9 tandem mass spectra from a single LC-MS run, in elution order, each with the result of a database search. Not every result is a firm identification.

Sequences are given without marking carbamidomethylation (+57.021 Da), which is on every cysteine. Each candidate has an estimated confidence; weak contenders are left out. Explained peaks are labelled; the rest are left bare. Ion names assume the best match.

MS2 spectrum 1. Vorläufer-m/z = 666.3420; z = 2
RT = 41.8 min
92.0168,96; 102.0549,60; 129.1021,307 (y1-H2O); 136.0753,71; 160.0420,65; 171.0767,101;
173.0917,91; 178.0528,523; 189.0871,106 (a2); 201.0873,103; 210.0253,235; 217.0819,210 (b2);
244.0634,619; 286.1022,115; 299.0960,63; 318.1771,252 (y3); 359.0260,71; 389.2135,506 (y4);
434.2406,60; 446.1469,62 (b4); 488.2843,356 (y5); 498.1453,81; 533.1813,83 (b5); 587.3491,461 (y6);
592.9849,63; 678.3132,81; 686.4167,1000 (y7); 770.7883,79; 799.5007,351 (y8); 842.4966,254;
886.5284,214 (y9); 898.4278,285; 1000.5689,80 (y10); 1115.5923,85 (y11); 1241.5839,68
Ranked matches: {"TS(+27.99)DNSIVVVAGNK": "40%", "T(+27.99)SDNSIVVVAGNK": "25%", "(+27.99)-TSDNSIVVVAGNK": "20%"}
Same sequence; the site is what is uncertain.

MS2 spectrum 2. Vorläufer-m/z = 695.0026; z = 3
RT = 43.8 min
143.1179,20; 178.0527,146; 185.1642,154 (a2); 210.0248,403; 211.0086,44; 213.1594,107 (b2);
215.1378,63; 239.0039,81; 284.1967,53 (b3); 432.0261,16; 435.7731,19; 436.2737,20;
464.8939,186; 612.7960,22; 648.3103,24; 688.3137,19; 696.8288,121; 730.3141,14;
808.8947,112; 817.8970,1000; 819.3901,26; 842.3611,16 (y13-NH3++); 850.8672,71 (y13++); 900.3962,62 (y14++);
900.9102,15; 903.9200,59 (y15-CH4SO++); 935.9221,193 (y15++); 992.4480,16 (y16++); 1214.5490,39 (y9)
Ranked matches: {"VLAVN(+0.98)QENEKLM(+15.99)EEYEK": "35%", "VLAVNQEN(+0.98)EKLM(+15.99)EEYEK": "30%", "VLAVNQ(+0.98)ENEKLM(+15.99)EEYEK": "20%"}
Same sequence; the site is what is uncertain.

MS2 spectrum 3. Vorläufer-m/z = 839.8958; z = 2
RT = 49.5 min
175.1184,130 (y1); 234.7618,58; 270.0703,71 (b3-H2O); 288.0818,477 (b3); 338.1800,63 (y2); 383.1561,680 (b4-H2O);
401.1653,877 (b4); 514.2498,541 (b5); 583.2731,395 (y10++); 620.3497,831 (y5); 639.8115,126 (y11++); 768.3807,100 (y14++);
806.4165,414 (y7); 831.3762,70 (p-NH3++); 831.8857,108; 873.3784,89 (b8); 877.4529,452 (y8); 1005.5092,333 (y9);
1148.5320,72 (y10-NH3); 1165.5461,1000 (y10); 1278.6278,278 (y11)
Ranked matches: {"(+27.99)-DGSLICQAGEPGKYR": "90%"}

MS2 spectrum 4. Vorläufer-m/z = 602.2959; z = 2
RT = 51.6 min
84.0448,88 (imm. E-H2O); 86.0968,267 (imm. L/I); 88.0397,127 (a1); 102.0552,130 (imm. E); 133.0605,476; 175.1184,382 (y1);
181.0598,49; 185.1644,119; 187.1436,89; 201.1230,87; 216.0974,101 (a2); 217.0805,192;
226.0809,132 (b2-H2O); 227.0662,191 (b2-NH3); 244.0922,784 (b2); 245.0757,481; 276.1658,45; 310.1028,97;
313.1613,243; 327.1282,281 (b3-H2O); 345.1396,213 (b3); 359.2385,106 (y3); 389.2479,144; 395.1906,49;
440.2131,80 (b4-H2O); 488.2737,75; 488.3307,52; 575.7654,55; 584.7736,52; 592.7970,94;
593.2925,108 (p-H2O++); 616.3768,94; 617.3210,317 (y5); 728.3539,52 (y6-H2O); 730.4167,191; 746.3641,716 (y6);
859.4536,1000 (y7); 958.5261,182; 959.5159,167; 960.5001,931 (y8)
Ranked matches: {"DQTLQ(+0.98)EELAR": "99%"}

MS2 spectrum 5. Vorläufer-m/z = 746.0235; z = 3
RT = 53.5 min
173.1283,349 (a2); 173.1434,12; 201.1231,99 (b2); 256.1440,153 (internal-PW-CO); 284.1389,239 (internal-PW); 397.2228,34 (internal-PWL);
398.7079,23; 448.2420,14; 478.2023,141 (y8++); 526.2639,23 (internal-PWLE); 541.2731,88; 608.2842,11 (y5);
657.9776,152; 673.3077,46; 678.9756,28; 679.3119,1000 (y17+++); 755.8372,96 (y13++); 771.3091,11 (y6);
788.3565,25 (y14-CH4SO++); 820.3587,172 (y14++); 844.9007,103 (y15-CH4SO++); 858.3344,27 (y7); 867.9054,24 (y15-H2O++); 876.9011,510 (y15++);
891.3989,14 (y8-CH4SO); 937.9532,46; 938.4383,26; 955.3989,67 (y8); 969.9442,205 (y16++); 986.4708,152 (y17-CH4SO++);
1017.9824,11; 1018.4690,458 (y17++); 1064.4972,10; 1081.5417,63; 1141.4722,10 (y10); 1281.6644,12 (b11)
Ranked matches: {"TVPWLENRVGEPSM(+31.99)SAM(+15.99)QR": "90%"}

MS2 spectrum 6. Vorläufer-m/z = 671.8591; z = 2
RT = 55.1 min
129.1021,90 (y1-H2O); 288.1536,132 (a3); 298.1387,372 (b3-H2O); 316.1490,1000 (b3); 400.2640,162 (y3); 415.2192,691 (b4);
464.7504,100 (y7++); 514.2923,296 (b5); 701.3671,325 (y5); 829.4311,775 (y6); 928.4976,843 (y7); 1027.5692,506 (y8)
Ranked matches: {"(+27.99)-TSVVVQWDRPK": "80%", "TS(+27.99)VVVQWDRPK": "5%"}
Same sequence; the site is what is uncertain.

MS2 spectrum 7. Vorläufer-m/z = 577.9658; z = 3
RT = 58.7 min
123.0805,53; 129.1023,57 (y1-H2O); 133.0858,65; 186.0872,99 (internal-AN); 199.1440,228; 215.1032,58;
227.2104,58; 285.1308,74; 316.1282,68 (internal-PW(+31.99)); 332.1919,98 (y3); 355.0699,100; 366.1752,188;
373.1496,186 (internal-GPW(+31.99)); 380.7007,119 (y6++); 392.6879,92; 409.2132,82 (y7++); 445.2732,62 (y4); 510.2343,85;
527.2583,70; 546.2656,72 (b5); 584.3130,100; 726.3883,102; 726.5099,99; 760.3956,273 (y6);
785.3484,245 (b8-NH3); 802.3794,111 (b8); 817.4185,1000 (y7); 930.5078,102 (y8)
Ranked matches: {"QFAAQANAIGPW(+31.99)IQGK": "40%"}

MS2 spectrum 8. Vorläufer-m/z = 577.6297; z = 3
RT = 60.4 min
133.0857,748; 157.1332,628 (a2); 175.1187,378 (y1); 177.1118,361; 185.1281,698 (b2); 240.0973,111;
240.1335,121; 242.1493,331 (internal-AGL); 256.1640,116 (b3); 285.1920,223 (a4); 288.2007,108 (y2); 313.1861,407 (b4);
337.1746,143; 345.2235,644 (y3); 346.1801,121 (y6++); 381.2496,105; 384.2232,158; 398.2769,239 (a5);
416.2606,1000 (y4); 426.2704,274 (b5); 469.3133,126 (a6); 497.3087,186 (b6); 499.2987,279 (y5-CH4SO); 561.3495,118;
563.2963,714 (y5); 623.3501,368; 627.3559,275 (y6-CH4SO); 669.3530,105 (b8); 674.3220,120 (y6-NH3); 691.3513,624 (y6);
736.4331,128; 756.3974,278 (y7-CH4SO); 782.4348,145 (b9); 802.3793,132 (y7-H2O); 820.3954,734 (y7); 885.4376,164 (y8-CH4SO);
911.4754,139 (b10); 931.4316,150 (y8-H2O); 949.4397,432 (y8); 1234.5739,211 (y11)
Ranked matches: {"LAAGLAGS(+27.99)LEEQM(+15.99)AGLR": "85%"}

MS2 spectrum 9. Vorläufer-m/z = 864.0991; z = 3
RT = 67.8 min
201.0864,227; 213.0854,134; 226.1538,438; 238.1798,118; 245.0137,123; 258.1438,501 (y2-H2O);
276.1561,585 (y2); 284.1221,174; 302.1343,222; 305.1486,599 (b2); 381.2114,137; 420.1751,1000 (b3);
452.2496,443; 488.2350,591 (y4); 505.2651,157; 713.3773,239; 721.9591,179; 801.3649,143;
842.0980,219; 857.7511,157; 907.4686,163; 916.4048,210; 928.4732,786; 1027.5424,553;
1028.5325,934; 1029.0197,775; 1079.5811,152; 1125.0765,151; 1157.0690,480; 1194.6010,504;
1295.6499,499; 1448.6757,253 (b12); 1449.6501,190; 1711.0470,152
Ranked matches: {"(+27.99)-YLDIPKM(+15.99)LDAEDIVNTARPDEK": "35%"}

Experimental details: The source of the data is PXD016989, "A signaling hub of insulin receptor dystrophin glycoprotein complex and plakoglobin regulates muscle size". The sample comes from Mus musculus. The sample: extract: anion exchange (Resource Q) protein complex fraction, SDS-PAGE lane in-gel digest. The peptides result from digestion with trypsin. How were the spectra acquired? On Q Exactive, using HCD.